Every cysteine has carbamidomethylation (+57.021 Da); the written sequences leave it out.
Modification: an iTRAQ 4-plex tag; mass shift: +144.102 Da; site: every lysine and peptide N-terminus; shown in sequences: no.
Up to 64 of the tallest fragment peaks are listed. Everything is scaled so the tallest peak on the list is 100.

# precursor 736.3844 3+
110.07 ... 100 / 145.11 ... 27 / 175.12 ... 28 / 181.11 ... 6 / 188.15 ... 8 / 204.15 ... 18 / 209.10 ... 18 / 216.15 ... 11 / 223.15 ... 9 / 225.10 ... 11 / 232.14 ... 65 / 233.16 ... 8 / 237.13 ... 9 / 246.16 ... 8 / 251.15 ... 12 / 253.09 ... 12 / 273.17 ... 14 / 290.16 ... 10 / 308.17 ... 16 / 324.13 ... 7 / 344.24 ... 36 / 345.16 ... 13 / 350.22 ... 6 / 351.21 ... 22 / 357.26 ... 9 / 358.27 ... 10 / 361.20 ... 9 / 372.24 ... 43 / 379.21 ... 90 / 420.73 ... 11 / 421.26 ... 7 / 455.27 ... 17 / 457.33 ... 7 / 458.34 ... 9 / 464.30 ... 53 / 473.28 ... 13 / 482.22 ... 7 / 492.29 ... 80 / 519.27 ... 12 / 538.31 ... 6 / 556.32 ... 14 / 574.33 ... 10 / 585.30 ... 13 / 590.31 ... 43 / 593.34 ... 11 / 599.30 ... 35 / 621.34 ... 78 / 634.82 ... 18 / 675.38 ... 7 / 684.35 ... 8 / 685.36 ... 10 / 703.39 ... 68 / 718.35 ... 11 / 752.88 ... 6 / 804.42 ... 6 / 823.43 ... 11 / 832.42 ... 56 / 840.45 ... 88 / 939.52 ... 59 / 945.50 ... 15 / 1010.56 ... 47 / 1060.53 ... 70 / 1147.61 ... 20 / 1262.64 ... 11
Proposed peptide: AGVTTEEIDHAVHLACIAR
Match confidence: very strong
Modifications: only the fixed ones
Molecular formula: C91[13C]3H155N28[15N]O30S
Calculated monoisotopic mass: 2206.1286 Da
Mass error: +1.2 ppm
Matched intensity: 63%
Backbone bonds with an ion: 16 of 18
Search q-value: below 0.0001
Species: Mus musculus
Observed mass: 2206.131 Da
Order taken from the database: C16-I17
Labelled peaks: H immonium = 110.07, whole tag = 145.11, y1 = 175.12, HA-CO internal = 181.11, a1 = 188.15, HA internal = 209.10, b1 = 216.15, HL-CO internal = 223.15, DH-CO internal = 225.10, VH internal = 237.13, y2 = 246.16, HL internal = 251.15, DH internal = 253.09, b2 = 273.17, HAV internal = 308.17, DHA internal = 324.13, a3 = 344.24, LAC internal = 345.16, VHL internal = 350.22, b3 = 372.24, y7^2+ = 420.73, AVHL internal = 421.26, b4-H2O = 455.27, b4 = 473.28, HLAC internal = 482.22, y4 = 519.27, b5-H2O = 556.32, b5 = 574.33, y5 = 590.31, b10^2+ = 599.30, b11^2+ = 634.82, b12^2+ = 684.35, b6-H2O = 685.36, b13^2+ = 752.88, a7 = 804.42, y7-NH3 = 823.43, b7 = 832.42, y7 = 840.45, y8 = 939.52, b8 = 945.50, y9 = 1010.56, b9 = 1060.53, y10 = 1147.61, y11 = 1262.64

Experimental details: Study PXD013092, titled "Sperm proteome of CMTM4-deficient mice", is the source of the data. The sample under study is from Mus musculus. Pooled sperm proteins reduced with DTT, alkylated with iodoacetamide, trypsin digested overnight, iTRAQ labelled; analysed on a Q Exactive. The digesting enzyme was trypsin. Data acquired on Q Exactive.